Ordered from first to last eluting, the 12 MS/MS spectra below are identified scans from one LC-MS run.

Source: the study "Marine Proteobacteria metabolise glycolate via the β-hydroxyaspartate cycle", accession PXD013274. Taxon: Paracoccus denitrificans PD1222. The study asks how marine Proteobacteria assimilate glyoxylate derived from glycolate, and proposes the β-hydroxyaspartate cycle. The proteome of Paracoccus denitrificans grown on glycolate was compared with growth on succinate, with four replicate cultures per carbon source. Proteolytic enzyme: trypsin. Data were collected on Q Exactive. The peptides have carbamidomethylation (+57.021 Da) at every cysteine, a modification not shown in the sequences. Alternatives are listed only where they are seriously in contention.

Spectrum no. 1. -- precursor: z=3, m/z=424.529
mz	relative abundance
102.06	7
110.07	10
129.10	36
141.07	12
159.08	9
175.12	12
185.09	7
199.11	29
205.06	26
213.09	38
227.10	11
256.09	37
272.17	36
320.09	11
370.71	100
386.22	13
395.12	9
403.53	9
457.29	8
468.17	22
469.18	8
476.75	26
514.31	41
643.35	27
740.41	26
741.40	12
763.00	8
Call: M[+15.9949]GDPDPEKNPR
Estimated probability: 99%
Bond coverage: 8 of 10; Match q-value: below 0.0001; From protein: Probable transcriptional regulatory protein Pden_1905 (Pden_1905, A1B3A6)
Fragment assignments: y1 = 175.12, y2 = 272.17, y3 = 386.22, y4 = 514.31, y5 = 643.35, y6 = 740.41, y6++ = 370.71, y8++ = 476.75, b2 = 205.06, b3 = 320.09, b2-CH4SO = 141.07, b3-CH4SO = 256.09, b5-CH4SO = 468.17, internal-DP-CO = 185.09, internal-PE-CO = 199.11, internal-DP = 213.09, internal-PE = 227.10, imm. E = 102.06

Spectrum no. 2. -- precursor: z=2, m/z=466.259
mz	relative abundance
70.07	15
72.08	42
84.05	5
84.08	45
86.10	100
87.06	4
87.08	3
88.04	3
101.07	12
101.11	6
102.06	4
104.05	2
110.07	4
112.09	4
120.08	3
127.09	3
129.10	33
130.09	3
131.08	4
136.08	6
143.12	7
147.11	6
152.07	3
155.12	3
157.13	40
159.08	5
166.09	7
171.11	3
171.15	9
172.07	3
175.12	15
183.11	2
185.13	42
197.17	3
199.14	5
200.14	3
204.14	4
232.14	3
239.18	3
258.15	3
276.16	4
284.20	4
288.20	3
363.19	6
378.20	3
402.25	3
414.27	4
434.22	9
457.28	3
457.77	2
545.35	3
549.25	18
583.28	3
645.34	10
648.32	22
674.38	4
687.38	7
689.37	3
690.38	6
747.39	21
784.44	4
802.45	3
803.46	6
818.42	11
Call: LAVVDASEK
Estimated probability: 99%
Bond coverage: 8 of 8; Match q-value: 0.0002; From protein: Peptide deformylase-like (Pden_0645, A1AZR3)
Fragment assignments: y1 = 147.11, y2 = 276.16, y3 = 363.19, y4 = 434.22, y5 = 549.25, y6 = 648.32, y7 = 747.39, y8 = 818.42, b2 = 185.13, b3 = 284.20, y1-H2O = 129.10, y1-NH3 = 130.09, y2-H2O = 258.15, a2 = 157.13, internal-AS-CO = 131.08, internal-AV-CO = 143.12, internal-AS = 159.08, internal-AV = 171.11, internal-VV-CO = 171.15, internal-VV = 199.14, imm. V = 72.08, imm. E-H2O = 84.05, imm. K-NH3 = 84.08, imm. L/I = 86.10, imm. D = 88.04, imm. K = 101.11, imm. E = 102.06

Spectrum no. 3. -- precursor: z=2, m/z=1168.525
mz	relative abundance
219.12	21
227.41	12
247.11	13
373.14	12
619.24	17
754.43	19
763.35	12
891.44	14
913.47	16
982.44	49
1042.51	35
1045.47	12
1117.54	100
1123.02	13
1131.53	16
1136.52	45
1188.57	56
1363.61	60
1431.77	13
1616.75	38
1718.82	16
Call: M[+15.9949]VDQETGEEIAPEKKEETAEG
Estimated probability: 90%
Bond coverage: 7 of 20; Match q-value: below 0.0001; From protein: Polyribonucleotide nucleotidyltransferase (pnp, A1B5P9)
Fragment assignments: y7 = 763.35, y8 = 891.44, y10 = 1117.54, y11 = 1188.57, y15 = 1616.75, y19++ = 1045.47, b2 = 247.11, b5 = 619.24, a2 = 219.12, p-CH4SO++ = 1136.52, internal-DQE = 373.14

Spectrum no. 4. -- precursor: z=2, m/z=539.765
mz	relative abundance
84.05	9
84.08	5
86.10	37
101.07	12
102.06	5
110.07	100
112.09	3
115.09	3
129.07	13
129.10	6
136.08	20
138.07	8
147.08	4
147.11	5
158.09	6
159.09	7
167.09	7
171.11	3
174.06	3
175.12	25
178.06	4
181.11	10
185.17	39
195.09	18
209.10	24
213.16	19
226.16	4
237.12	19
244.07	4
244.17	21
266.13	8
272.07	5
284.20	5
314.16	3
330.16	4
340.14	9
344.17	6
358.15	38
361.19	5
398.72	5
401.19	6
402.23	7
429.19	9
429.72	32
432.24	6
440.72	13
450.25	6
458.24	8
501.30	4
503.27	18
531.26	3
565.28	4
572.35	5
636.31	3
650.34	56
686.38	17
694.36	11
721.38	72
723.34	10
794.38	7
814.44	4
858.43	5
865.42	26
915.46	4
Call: YGHAFAAWR
Estimated probability: 99%
Bond coverage: 8 of 8; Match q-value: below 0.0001; From protein: Aminopyrimidine aminohydrolase (Pden_0035, A1AY08)
Fragment assignments: y1 = 175.12, y2 = 361.19, y3 = 432.24, y4 = 503.27, y5 = 650.34, y6 = 721.38, y7 = 858.43, y7++ = 429.72, y8 = 915.46, y8++ = 458.24, b3 = 358.15, b4 = 429.19, y1-NH3 = 158.09, y2-NH3 = 344.17, b3-H2O = 340.14, a3 = 330.16, a4 = 401.19, internal-GH-CO = 167.09, internal-HA-CO = 181.11, internal-GH = 195.09, internal-HA = 209.10, internal-GHA = 266.13, imm. H = 110.07, imm. R-NH3 = 112.09, imm. Y = 136.08, imm. W = 159.09
Probable second peptide in the scan: LVAASADFAGR (2+, m/z 539.29): b2 = 213.16, b3 = 284.20, y4 = 450.25, y5 = 565.28, y6 = 636.31, y7 = 723.34, y8 = 794.38, y9 = 865.42

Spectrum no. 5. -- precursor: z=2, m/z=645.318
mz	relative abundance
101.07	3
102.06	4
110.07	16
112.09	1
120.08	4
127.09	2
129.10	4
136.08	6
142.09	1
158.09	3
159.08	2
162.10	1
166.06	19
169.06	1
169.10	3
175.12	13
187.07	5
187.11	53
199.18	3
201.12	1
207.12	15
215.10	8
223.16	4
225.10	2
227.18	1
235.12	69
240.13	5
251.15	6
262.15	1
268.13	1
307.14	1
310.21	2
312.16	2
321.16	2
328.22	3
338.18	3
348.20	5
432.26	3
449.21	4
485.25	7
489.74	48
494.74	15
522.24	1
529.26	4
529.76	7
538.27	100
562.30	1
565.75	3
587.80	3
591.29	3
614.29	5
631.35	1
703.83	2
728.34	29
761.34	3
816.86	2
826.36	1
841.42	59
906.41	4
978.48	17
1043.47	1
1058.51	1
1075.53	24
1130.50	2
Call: DVPHLNEFYR
Estimated probability: 99%
Bond coverage: 9 of 9; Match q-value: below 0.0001; From protein: Glyoxalase/bleomycin resistance protein/dioxygenase (Pden_0191, A1AYG3)
Fragment assignments: y1 = 175.12, y2 = 338.18, y3 = 485.25, y4 = 614.29, y5 = 728.34, y6 = 841.42, y7 = 978.48, y7++ = 489.74, y8 = 1075.53, y8++ = 538.27, y9++ = 587.80, b2 = 215.10, b3 = 312.16, b4 = 449.21, b5 = 562.30, y1-NH3 = 158.09, y2-NH3 = 321.16, y8-NH3 = 1058.51, y8-H2O++ = 529.26, y8-NH3++ = 529.76, a2 = 187.11, internal-PH-CO = 207.12, internal-HL-CO = 223.16, internal-PH = 235.12, internal-HL = 251.15, internal-PHL = 348.20, internal-PHLNE = 591.29, imm. E = 102.06, imm. H = 110.07, imm. R-NH3 = 112.09, imm. F = 120.08, imm. Y = 136.08

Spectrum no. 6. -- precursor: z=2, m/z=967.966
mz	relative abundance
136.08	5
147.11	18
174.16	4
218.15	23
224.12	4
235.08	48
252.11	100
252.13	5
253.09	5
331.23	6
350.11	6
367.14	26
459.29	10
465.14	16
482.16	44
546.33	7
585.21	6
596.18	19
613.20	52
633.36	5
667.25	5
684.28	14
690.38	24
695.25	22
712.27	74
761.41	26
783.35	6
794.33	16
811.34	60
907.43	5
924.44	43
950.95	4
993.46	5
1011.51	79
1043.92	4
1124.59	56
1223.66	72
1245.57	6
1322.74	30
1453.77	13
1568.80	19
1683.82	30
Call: NHDDMVVISYAGSSQLAK
Estimated probability: 99%
Bond coverage: 15 of 17; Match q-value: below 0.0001; From protein: Molybdenum ABC transporter, periplasmic molybdate-binding protein (Pden_2665, A1B5F8)
Fragment assignments: y1 = 147.11, y2 = 218.15, y3 = 331.23, y4 = 459.29, y5 = 546.33, y6 = 633.36, y7 = 690.38, y8 = 761.41, y10 = 1011.51, y11 = 1124.59, y12 = 1223.66, y13 = 1322.74, y14 = 1453.77, y15 = 1568.80, y16 = 1683.82, b2 = 252.11, b3 = 367.14, b4 = 482.16, b5 = 613.20, b6 = 712.27, b7 = 811.34, b11 = 1245.57, b2-NH3 = 235.08, b3-NH3 = 350.11, b4-NH3 = 465.14, b5-NH3 = 596.18, b6-NH3 = 695.25, b9-H2O = 993.46, a2 = 224.12, a6 = 684.28, a7 = 783.35, internal-HD = 253.09, imm. Y = 136.08

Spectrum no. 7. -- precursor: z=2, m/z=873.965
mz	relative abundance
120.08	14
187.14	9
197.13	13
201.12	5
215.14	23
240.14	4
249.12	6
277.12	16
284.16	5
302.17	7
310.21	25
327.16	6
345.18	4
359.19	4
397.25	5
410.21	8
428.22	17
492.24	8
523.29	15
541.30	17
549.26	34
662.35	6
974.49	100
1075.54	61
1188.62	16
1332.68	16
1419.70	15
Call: LTLSGSITPTNIGGGGSSK
Estimated probability: 99%
Bond coverage: 9 of 18; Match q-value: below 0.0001; From protein: RND efflux system, outer membrane lipoprotein, NodT family (Pden_2943, A1B683)
Fragment assignments: y6 = 492.24, y7 = 549.26, y8 = 662.35, y11 = 974.49, y12 = 1075.54, y13 = 1188.62, y15 = 1332.68, y16 = 1419.70, b2 = 215.14, b2-H2O = 197.13, b3-H2O = 310.21, b4-H2O = 397.25, b6-H2O = 541.30, a2 = 187.14, internal-LS = 201.12, internal-TLS-H2O = 284.16, internal-TLS = 302.17, internal-LSGS = 345.18, internal-TLSG = 359.19

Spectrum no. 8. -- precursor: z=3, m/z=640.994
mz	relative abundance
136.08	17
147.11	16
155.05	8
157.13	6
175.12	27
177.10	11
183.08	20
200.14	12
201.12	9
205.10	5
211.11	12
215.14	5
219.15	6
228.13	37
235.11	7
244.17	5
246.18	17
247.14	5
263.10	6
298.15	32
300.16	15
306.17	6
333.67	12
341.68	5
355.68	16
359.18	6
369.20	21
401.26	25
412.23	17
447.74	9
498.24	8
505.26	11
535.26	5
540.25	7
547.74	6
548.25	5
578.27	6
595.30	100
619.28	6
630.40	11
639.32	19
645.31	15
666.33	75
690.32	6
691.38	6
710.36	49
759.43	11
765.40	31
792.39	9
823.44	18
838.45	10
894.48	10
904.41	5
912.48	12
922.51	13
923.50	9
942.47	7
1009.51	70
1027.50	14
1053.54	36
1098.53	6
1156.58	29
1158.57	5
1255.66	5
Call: DGRPNVALADFVAPEGHR
Estimated probability: 99%
Bond coverage: 12 of 17; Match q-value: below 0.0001; From protein: Methionine synthase (Pden_1935, A1B3D4)
Fragment assignments: y1 = 175.12, y3 = 369.20, y4 = 498.24, y5 = 595.30, y5++ = 298.15, y6 = 666.33, y6++ = 333.67, y7 = 765.40, y8 = 912.48, y9 = 1027.50, y10 = 1098.53, b5 = 540.25, b6 = 639.32, b7 = 710.36, b7++ = 355.68, b8 = 823.44, b8++ = 412.23, b9 = 894.48, b9++ = 447.74, b10 = 1009.51, b10++ = 505.26, b11 = 1156.58, y5-NH3 = 578.27, b2-H2O = 155.05, b4-NH3++ = 205.10, internal-FV-CO = 219.15, internal-DF-CO = 235.11, internal-FV = 247.14, internal-DF = 263.10, internal-LAD = 300.16

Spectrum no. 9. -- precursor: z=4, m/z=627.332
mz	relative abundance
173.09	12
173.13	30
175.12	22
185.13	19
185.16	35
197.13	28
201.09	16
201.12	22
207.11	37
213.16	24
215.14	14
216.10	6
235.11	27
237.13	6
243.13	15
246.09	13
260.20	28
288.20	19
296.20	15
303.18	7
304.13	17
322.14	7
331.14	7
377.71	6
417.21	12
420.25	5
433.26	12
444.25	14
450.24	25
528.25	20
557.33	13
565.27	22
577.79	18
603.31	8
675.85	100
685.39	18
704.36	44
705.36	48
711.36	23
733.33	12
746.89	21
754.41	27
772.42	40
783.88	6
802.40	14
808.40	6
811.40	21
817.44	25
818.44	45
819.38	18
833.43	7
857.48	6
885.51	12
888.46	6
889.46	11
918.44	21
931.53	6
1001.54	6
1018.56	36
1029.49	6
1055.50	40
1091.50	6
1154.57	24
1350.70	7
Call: TDKVIGASLEAAPVVHVDEADELK
Estimated probability: 99%
Bond coverage: 15 of 23; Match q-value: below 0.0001; From protein: Isoleucine--tRNA ligase (ileS, A1B835)
Fragment assignments: y2 = 260.20, y6 = 704.36, y7 = 819.38, y8 = 918.44, y9 = 1055.50, y9++ = 528.25, y10 = 1154.57, y10++ = 577.79, y12 = 1350.70, y12++ = 675.85, y13++ = 711.36, y14++ = 746.89, y15++ = 811.40, b3++ = 173.09, b4 = 444.25, b5 = 557.33, b7 = 685.39, b8 = 772.42, b9 = 885.51, y15-H2O++ = 802.40, b8-H2O = 754.41, b8-H2O++ = 377.71, internal-SL-CO = 173.13, internal-VI-CO = 185.16, internal-PV = 197.13, internal-EA = 201.09, internal-SL = 201.12, internal-VI = 213.16, internal-LE-CO = 215.14, internal-GAS = 216.10, internal-VH = 237.13, internal-LE = 243.13, internal-PVV = 296.20, internal-PVVH = 433.26

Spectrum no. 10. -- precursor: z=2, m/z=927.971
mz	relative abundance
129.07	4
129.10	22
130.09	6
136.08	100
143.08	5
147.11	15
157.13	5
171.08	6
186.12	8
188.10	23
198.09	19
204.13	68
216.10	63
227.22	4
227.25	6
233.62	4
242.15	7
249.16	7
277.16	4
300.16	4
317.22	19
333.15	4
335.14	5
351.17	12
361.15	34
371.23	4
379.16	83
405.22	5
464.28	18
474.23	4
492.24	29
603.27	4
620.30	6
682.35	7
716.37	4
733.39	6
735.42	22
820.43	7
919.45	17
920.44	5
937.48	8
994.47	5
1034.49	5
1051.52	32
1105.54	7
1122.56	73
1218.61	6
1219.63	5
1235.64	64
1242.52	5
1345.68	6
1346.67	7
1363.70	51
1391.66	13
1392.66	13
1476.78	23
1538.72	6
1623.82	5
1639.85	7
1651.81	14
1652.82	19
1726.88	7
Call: NTYLQLANSDRDFLGK
Estimated probability: 99%
Bond coverage: 12 of 15; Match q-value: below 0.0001; From protein: Bax inhibitor-1/YccA family protein (Pden_1390, A1B1U7)
Fragment assignments: y1 = 147.11, y2 = 204.13, y3 = 317.22, y4 = 464.28, y6 = 735.42, y8 = 937.48, y9 = 1051.52, y10 = 1122.56, y11 = 1235.64, y12 = 1363.70, y12++ = 682.35, y13 = 1476.78, y14 = 1639.85, y14++ = 820.43, b2 = 216.10, b3 = 379.16, b4 = 492.24, b5 = 620.30, b6 = 733.39, b12 = 1391.66, b13 = 1538.72, b14 = 1651.81, y1-H2O = 129.10, y1-NH3 = 130.09, y2-H2O = 186.12, y9-NH3 = 1034.49, y11-NH3 = 1218.61, y12-H2O = 1345.68, y12-NH3 = 1346.67, b2-H2O = 198.09, b3-H2O = 361.15, b5-NH3 = 603.27, b6-NH3 = 716.37, a2 = 188.10, a3 = 351.17, a14 = 1623.82, p-NH3++ = 919.45, internal-LQ = 242.15, internal-YL-CO = 249.16, internal-YL = 277.16, internal-YLQ = 405.22, imm. Y = 136.08, b12 iso1 = 1392.66, b14 iso1 = 1652.82

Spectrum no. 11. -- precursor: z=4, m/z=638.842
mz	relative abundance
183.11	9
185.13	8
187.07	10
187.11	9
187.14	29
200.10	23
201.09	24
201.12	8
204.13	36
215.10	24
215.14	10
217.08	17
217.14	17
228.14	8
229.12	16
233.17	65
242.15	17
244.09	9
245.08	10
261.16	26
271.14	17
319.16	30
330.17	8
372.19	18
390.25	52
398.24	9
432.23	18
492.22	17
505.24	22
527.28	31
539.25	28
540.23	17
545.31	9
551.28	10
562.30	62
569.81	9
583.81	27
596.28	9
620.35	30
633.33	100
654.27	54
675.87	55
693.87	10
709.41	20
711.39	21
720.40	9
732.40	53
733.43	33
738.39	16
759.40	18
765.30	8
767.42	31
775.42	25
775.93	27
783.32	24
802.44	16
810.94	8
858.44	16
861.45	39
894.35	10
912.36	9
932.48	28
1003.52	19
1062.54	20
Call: FLDKPHVTDLLAAQAAEVAGDSRK
Estimated probability: 99%
Bond coverage: 15 of 23; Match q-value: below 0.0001; From protein: HemY domain protein (Pden_1995, A1B3J3)
Fragment assignments: y3 = 390.25, y5 = 562.30, y6 = 633.33, y7 = 732.40, y8 = 861.45, y9 = 932.48, y10 = 1003.52, y14++ = 693.87, y17++ = 858.44, y23+++ = 802.44, b2 = 261.16, b6 = 738.39, b9++ = 527.28, b10++ = 583.81, b12++ = 675.87, b13++ = 711.39, b14++ = 775.42, b15++ = 810.94, a2 = 233.17, internal-VT-H2O = 183.11, internal-LA = 185.13, internal-AQ = 200.10, internal-AE = 201.09, internal-VT = 201.12, internal-TD = 217.08, internal-VAG = 228.14, internal-LD = 229.12, internal-AGD = 244.09, internal-AAQ = 271.14, internal-TDL = 330.17, b14++ iso1 = 775.93
Probable second peptide in the scan: IGLNFVDAGDEEDGYDGK (3+, m/z 638.62): y2 = 204.13, y3 = 319.16, b4 = 398.24, y5 = 539.25, b5 = 545.31, y6 = 654.27, b7 = 759.40, y7 = 783.32, y8 = 912.36

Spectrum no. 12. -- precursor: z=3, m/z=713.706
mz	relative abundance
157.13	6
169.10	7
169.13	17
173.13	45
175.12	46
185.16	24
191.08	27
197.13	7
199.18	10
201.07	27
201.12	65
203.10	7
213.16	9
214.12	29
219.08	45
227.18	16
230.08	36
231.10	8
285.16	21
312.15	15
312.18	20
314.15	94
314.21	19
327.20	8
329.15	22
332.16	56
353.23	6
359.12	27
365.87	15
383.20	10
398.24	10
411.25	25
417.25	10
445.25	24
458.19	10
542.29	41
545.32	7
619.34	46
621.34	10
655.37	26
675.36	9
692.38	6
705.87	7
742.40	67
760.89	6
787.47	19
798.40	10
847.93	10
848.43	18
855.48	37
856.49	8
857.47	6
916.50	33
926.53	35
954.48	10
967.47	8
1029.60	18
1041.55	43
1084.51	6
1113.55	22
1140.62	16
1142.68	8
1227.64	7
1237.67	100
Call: MSILVNDEPVDALSIMVHR
Estimated probability: 99%
Bond coverage: 15 of 18; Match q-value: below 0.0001; From protein: Elongation factor 4 (lepA, A1BAD7)
Fragment assignments: y1 = 175.12, y2 = 312.18, y3 = 411.25, y4 = 542.29, y5 = 655.37, y6 = 742.40, y7 = 855.48, y8 = 926.53, y9 = 1041.55, y10 = 1140.62, y11 = 1237.67, y11++ = 619.34, y14++ = 798.40, y15++ = 847.93, b2 = 219.08, b3 = 332.16, b4 = 445.25, y12-NH3++ = 675.36, b2-H2O = 201.07, b3-H2O = 314.15, a2 = 191.08, a4 = 417.25, internal-PV-CO = 169.13, internal-SI-CO = 173.13, internal-LV-CO = 185.16, internal-PV = 197.13, internal-IL-CO = 199.18, internal-SI = 201.12, internal-LV = 213.16, internal-VN = 214.12, internal-IL = 227.18, internal-ND = 230.08, internal-SIL = 314.21, internal-LVN = 327.20, internal-VND = 329.15, internal-NDE = 359.12, internal-PVDA = 383.20, internal-VNDE = 458.19, y15++ iso1 = 848.43